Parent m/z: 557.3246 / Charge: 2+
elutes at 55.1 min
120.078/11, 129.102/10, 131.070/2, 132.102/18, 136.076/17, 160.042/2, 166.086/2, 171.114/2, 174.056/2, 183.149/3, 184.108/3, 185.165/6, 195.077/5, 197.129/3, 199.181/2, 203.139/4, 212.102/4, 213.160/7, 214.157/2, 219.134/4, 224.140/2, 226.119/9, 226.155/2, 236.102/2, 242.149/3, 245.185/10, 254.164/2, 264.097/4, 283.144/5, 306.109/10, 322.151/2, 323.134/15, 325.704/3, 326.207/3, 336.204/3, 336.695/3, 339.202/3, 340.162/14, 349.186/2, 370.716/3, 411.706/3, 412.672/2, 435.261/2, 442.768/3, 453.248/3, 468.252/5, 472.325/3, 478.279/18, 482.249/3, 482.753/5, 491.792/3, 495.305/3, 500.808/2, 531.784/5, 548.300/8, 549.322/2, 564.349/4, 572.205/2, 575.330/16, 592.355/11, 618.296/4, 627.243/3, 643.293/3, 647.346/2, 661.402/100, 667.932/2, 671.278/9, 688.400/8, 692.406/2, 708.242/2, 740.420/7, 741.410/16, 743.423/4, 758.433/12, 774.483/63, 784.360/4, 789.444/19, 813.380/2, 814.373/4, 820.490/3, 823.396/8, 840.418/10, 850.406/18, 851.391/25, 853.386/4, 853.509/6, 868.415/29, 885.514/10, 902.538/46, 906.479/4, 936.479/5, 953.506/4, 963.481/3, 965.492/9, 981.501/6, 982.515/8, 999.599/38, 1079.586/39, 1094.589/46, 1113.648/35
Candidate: NPQLPRLYL
Match probability: 0.98
Also possible: none found
Error: +0.4 ppm | Matched intensity: 39% | Bond coverage: 6 of 8 | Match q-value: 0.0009 | Protein: DnaJ homolog subfamily C member 13 (DNAJC13, O75165) | Residues: 1113-1121 | Order not shown by the fragments: R6-Y8
Peak annotations:
m/z 132.102: y1
m/z 136.076: imm. Y
m/z 184.108: a2
m/z 195.077: b2-17
m/z 212.102: b2
m/z 322.151: b3-18
m/z 323.134: b3-17
m/z 339.202: PQL internal
m/z 340.162: b3
m/z 453.248: b4
m/z 491.792: y8-17^2
m/z 495.305: QLPR internal
m/z 564.349: y4
m/z 592.355: PQLPR internal
m/z 661.402: y5
m/z 774.483: y6
m/z 885.514: y7-17
m/z 902.538: y7
m/z 999.599: y8

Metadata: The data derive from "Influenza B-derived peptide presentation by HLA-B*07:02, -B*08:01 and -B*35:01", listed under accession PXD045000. Sample organism: Homo sapiens. Experimental condition: strain: C1R.B*07:02; material: B-lymphoblastoid cells; genotype: transfected with HLA-B*07:02; treatment: uninfected; extract: HLA class I peptides immunopurified with W6/32 antibody; fraction: pool 8. Take into account that no protease digestion was applied to these peptides. The spectra were recorded on Q Exactive.